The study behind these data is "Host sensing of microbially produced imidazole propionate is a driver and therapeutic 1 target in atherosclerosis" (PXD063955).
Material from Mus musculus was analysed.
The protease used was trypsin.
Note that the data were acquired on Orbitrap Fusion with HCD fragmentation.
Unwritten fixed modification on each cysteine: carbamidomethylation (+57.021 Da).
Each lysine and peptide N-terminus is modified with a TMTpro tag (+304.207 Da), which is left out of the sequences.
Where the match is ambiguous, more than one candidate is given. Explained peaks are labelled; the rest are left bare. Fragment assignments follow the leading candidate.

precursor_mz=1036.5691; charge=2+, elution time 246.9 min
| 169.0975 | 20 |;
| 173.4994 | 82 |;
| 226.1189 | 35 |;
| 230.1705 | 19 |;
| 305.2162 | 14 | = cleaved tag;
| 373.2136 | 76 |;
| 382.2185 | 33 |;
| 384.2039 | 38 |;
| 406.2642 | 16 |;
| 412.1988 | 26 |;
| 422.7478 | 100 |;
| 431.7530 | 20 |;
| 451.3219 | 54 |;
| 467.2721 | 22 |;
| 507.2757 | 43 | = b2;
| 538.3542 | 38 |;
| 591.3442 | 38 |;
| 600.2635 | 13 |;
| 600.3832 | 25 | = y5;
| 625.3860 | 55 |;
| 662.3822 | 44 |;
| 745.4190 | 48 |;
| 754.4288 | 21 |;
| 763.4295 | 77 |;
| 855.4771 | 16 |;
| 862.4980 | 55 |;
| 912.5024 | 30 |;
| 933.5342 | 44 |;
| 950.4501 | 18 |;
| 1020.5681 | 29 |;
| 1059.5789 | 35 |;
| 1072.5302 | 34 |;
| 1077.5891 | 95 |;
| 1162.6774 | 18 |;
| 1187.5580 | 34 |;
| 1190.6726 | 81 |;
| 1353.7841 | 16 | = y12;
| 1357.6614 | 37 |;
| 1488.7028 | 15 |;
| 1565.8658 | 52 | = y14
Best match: SDPDLVAQNIDVVLNR
Estimated confidence: tentative
Close rivals: none in contention
Precursor neutral mass: 2071.124 Da